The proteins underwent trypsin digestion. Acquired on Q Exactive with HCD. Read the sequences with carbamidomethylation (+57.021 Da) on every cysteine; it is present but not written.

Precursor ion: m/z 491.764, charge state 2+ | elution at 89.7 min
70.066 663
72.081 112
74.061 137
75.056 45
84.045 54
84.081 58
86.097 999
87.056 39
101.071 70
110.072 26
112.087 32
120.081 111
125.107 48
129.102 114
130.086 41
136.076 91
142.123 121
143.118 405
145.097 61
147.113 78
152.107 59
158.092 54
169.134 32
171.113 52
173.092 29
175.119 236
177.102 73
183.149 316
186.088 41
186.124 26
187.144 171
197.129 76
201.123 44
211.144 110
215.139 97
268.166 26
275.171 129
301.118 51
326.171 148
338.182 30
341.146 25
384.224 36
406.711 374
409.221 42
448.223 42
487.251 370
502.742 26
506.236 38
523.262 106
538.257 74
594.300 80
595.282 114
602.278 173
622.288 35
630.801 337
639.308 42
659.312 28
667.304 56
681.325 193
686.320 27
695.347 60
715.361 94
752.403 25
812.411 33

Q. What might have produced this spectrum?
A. GIPLDPDGAK [firm]

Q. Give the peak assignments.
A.
mz,ion
147.113,y1
275.171,y3
487.251,y5
602.278,y6
715.361,y7
812.411,y8
406.711,y8^2
171.113,b2
268.166,b3
129.102,y1-H2O
130.086,y1-NH3
201.123,y2-NH3
143.118,a2
183.149,int. IP-CO
211.144,int. IP
326.171,int. PLD
341.146,int. PDGA
70.066,immonium P
84.081,immonium K-NH3
86.097,immonium L/I

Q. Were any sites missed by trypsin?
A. No missed sites.